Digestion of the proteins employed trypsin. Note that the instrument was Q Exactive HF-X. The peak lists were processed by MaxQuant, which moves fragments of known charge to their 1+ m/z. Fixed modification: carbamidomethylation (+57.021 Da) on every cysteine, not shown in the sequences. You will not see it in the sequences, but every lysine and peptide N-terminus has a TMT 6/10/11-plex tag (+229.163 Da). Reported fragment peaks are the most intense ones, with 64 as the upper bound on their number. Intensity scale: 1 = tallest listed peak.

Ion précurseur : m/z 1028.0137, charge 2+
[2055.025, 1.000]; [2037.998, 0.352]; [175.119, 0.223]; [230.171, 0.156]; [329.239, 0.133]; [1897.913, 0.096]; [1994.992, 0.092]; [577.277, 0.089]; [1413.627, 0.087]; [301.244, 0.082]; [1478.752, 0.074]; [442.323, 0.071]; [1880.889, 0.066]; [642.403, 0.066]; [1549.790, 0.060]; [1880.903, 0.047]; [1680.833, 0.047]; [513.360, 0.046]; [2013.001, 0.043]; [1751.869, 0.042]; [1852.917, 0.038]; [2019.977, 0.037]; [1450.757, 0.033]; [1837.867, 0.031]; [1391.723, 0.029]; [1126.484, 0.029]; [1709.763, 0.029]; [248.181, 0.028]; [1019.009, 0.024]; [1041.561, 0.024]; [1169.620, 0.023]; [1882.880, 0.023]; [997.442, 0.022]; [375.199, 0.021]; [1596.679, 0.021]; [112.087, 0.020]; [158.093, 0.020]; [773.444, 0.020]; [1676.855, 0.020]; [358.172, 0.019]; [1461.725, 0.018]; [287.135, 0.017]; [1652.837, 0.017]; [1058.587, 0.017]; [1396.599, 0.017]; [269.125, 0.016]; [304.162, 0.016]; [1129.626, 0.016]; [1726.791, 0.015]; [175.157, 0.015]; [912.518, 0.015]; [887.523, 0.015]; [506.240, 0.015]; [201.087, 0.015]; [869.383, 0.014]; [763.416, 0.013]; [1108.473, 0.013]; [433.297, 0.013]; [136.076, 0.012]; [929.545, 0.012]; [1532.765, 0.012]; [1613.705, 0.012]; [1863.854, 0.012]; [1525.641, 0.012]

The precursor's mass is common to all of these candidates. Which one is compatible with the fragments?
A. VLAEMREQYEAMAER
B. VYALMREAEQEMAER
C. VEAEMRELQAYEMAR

Chosen: A (VLAEMREQYEAMAER).

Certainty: 0.99
Fragment assignments: 112.087: R-NH3 immonium, 136.076: Y immonium, 158.093: y1-NH3, 175.119: y1, 201.087: int. AE, 230.171: cleaved tag, 287.135: y2-NH3, 301.244: a1, 304.162: y2, 329.239: b1, 358.172: y3-NH3, 375.199: y3, 442.323: b2, 506.240: y4, 513.360: b3, 577.277: y5, 642.403: b4, 773.444: b5, 869.383: y7, 912.518: b6-NH3, 929.545: b6, 997.442: y8, 1019.009: p-H2O++, 1041.561: b7-NH3, 1058.587: b7, 1108.473: y9-H2O, 1126.484: y9, 1169.620: b8-NH3, 1396.599: y11-NH3, 1413.627: y11, 1450.757: a10, 1461.725: b10-NH3, 1478.752: b10, 1525.641: y12-NH3, 1532.765: b11-NH3, 1549.790: b11, 1596.679: y13-NH3, 1613.705: y13, 1652.837: a12, 1680.833: b12, 1709.763: y14-NH3, 1726.791: y14, 1751.869: b13, 1852.917: a14, 1880.903: b14, 2055.025: p